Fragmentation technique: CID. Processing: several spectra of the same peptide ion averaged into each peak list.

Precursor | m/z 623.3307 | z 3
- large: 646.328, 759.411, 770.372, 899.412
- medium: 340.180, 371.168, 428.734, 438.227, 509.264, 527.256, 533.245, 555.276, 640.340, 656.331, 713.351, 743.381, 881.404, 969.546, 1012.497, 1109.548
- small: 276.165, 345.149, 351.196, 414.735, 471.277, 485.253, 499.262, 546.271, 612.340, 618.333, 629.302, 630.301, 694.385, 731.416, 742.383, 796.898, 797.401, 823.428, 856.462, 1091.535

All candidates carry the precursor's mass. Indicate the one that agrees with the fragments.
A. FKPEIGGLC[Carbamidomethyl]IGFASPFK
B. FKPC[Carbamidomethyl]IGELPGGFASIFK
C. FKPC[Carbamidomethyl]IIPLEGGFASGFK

Choice C, FKPC[Carbamidomethyl]IIPLEGGFASGFK. The b and y ion matches total 2 for A, 4 for B and 18 for C.

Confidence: 99%
Fragment annotation:
ion	m/z
b2	276.165
int PLE	340.180
y3	351.196
int PC[Carbamidomethyl]I	371.168
b7^2	428.734
y4	438.227
int KPC[Carbamidomethyl]I	499.262
y5	509.264
b4	533.245
y11-H2O^2	546.271
y11^2	555.276
a5	618.333
b5-NH3	629.302
b5	646.328
y6	656.331
int PC[Carbamidomethyl]IIPL	694.385
y7	713.351
a6	731.416
b6-NH3	742.383
b6	759.411
y8	770.372
y15^2	796.898
y15^2 13C	797.401
b7	856.462
y9-H2O	881.404
y9	899.412
b8	969.546
y10	1012.497
y11-H2O	1091.535
y11	1109.548